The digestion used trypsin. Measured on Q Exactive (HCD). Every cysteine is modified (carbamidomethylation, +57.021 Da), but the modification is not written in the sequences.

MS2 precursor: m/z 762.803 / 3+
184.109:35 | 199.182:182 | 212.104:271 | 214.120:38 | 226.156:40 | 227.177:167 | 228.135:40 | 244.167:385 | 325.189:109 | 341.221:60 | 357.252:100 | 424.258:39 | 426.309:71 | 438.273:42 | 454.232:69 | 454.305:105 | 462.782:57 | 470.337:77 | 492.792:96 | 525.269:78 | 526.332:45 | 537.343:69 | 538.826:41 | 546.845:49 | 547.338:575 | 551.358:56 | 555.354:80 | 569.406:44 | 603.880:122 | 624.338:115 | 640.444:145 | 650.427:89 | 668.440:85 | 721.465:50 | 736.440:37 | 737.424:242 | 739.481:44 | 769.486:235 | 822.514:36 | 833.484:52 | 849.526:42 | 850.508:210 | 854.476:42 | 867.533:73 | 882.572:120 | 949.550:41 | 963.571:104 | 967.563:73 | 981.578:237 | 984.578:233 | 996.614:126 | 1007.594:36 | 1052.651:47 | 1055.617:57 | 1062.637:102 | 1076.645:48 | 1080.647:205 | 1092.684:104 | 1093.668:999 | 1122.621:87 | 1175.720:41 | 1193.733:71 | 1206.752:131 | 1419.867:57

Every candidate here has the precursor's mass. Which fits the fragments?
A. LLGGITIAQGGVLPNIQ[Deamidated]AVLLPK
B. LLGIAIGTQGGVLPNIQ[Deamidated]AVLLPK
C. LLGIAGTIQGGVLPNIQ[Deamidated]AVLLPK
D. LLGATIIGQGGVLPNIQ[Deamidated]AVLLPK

(A)

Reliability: secure, 99%
Peak identities:
  184.109 internal-PN-CO
  199.182 a_2
  212.104 internal-PN
  214.120 internal-GGV
  226.156 y_2-H2O
  227.177 b_2
  228.135 internal-NI
  244.167 y_2
  325.189 internal-LPN
  341.221 b_4
  357.252 y_3
  424.258 internal-VLPN
  426.309 a_5
  438.273 internal-LPNI
  454.232 internal-PNIQ[Deamidated]
  454.305 b_5
  470.337 y_4
  525.269 internal-PNIQ[Deamidated]A
  537.343 b_6-H2O
  538.826 y_10-NH3++
  547.338 y_10++
  555.354 b_6
  569.406 y_5
  603.880 y_11++
  624.338 internal-PNIQ[Deamidated]AV
  640.444 y_6
  650.427 b_7-H2O
  668.440 b_7
  721.465 b_8-H2O
  739.481 b_8
  769.486 y_7
  849.526 b_9-H2O
  850.508 b_9-NH3
  867.533 b_9
  882.572 y_8
  963.571 b_11-H2O
  981.578 b_11
  996.614 y_9
  1052.651 a_12
  1062.637 b_12-H2O
  1076.645 y_10-NH3
  1080.647 b_12
  1093.668 y_10
  1175.720 b_13-H2O
  1193.733 b_13
  1206.752 y_11
  1419.867 y_14